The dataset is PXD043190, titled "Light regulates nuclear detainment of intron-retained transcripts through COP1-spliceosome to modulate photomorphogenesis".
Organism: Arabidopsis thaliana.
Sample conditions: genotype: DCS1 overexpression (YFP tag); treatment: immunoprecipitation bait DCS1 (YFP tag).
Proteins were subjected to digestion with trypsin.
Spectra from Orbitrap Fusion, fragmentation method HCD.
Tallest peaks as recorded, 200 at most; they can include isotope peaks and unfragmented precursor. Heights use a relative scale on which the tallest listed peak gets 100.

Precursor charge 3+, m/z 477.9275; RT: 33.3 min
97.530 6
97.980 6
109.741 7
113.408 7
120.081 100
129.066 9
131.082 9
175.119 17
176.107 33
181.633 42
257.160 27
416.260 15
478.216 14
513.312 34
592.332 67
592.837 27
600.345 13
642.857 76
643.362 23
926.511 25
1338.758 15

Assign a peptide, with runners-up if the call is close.
FTTRPGTASPIQR
Conf.: firm

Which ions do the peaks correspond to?
120.081 immonium F, 642.857 y12²⁺, 592.332 y11²⁺, 513.312 y4, 592.837 y11²⁺ iso1, 257.160 y4²⁺, 926.511 y9, 643.362 y12²⁺ iso1, 175.119 y1, 416.260 y3, 600.345 y5

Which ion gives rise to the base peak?
mz=120.081; ion=immonium F; description=the immonium ion of phenylalanine

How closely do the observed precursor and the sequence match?
The theoretical value, m/z 477.9283, yields a relative error of -1.6 ppm.

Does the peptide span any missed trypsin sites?
There are none.